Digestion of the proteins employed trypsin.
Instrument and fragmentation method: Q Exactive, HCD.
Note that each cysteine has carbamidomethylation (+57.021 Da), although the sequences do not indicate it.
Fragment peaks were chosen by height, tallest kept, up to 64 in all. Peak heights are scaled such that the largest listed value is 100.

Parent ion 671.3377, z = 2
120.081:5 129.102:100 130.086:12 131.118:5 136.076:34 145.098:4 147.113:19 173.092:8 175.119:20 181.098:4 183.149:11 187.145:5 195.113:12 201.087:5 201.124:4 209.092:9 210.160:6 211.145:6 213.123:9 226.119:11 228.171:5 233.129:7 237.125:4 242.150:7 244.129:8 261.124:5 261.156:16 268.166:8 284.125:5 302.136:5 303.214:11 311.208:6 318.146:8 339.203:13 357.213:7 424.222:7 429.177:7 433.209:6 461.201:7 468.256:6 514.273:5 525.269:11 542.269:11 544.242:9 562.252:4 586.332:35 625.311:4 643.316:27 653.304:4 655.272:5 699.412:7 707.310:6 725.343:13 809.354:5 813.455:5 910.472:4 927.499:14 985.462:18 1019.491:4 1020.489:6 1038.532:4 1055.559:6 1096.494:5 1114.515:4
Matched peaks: y1 +K = 147.113 | y2 +N = 261.156 | y3 +Y = 424.222 | y4 +T = 525.269 | y6 +GE(me) = 725.343 | y8 +PY = 985.462 | y9 +E = 1114.515 | b2 +KV = 228.171 | b3 +E = 357.213 | y1-H2O = 129.102 | y1-NH3 = 130.086 | y2-NH3 = 244.129 | y9-H2O = 1096.494 | b2-H2O = 210.160 | b2-NH3 = 211.145 | b3-H2O = 339.203 | int GE(me)T-H2O = 284.125 | int GE(me)T = 302.136 | int PYG = 318.146 | int PYGE(me) = 461.201 | int PYGE(me)T = 562.252 | immonium Y = 136.076
Putative peptide: KVEPYGE(me)TYNK - 85%
Modified residues: methylation on E7
Theoretical neutral mass: 1340.6612 Da
Bonds covered: 7 of 10
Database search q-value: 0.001
Residues the ladder does not order: K1-V2, P4-Y5, G6-E7